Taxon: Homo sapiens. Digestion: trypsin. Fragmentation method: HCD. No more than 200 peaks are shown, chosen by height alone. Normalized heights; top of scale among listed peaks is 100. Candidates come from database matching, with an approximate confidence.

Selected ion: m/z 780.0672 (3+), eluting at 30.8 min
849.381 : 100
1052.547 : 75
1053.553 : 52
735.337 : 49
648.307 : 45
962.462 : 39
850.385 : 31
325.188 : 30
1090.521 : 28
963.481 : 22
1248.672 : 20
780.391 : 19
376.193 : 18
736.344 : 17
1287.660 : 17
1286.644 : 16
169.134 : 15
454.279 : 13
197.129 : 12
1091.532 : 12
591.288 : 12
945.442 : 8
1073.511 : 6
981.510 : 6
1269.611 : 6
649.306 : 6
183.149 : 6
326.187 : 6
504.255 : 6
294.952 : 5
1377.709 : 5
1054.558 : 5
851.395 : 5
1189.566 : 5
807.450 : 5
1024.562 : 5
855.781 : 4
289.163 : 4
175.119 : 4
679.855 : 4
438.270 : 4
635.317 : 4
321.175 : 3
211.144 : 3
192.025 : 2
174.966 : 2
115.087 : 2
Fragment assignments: [(175.12, "y1"), (289.16, "y2"), (376.19, "y3"), (504.26, "y4"), (591.29, "y5"), (648.31, "y6"), (735.34, "y7"), (849.38, "y8"), (962.46, "y9"), (1090.52, "y10"), (1286.64, "y12"), (211.14, "b2"), (454.28, "b4"), (807.45, "b7"), (981.51, "b9"), (1052.55, "b10"), (1248.67, "b12"), (945.44, "y9-NH3"), (1269.61, "y12-NH3"), (635.32, "y12-NH3++"), (679.86, "b13-H2O++"), (183.15, "a2"), (169.13, "PV-CO internal"), (197.13, "PV internal"), (325.19, "PVQ internal"), (438.27, "PVQL internal"), (649.31, "y6 isotope"), (736.34, "y7 isotope"), (850.39, "y8 isotope"), (851.40, "y8 2nd isotope"), (1053.55, "b10 isotope"), (1054.56, "b10 2nd isotope"), (1091.53, "y10 isotope")]
Plausible peptides:
- PLSRPQQSSAPVQLNSGSQSNR (0.99)
Modified residues: none; Explained intensity: 86%; Taxon: Homo sapiens; Order not shown by the fragments: P1-L2, S3-R4, P5-Q7, P11-V12